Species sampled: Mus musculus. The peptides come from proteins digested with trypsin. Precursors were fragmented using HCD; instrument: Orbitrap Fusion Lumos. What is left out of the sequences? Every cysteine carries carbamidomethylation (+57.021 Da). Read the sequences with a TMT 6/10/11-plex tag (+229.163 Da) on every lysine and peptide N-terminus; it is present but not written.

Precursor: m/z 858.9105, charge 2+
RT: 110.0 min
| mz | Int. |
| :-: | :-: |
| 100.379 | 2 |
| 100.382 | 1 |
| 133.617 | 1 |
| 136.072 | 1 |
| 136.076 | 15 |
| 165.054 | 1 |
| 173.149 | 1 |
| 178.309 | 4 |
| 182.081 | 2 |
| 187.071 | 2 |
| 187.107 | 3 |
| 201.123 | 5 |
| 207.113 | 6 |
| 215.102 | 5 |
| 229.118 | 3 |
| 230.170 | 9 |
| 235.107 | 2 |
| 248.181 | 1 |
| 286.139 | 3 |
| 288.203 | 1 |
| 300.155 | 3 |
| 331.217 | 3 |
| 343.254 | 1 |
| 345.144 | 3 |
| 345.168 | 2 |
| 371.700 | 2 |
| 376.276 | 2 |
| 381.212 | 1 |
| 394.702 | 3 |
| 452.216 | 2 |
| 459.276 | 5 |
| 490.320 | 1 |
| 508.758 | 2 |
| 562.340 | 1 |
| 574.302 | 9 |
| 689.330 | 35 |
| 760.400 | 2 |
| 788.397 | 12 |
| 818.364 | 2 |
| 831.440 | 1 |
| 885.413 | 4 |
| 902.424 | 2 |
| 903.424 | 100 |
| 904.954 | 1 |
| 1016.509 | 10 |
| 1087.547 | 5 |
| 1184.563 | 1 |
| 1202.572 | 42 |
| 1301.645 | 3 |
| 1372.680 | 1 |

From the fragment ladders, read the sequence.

In neutral form, the 2+ precursor at m/z 858.9105 has a mass of 1715.806 Da.

With a proton (1.007) as the starting point, the b ladder from the N-terminus reads:
b1 331.217: +330.210 = T with the terminal +229.16
b2 459.276: +128.059 = Q
b3 574.302: +115.026 = D
b4 689.330: +115.028 = D
b5 788.397: +99.067 = V
b6 903.424: +115.027 = D
b7 1016.509: +113.085 = L/I
b8 1087.547: +71.038 = A
b9 1202.572: +115.025 = D
b10 1301.645: +99.073 = V
b11 1372.680: +71.035 = A
Last b ion to whole peptide (MH+, less water): 326.12 = possibly Y + Y

Putting the steps together: TQDDVDLADVA[326.12 Da]. This is not a full sequence. Any L could be I.

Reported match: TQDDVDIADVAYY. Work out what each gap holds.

- YY: calculated 326.127, observed 326.12
Total: 1715.809 Da calculated, 1715.806 Da from the precursor.

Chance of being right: 99%
Annotated peaks: imm(Y) (136.076), y1 (182.081), int AD (187.071), int DV-CO (187.107), int DI-CO (201.123), int AY-CO (207.113), int DV (215.102), int DI (229.118), cleaved tag (230.170), int AY (235.107), int ADV (286.139), int DIA (300.155), b1 (331.217), y2 (345.144), b2 (459.276), b3 (574.302), b4 (689.330), a5 (760.400), b5 (788.397), b6-H2O (885.413), b6 (903.424), b7 (1016.509), b8 (1087.547), b9-H2O (1184.563), b9 (1202.572), b10 (1301.645), b11 (1372.680)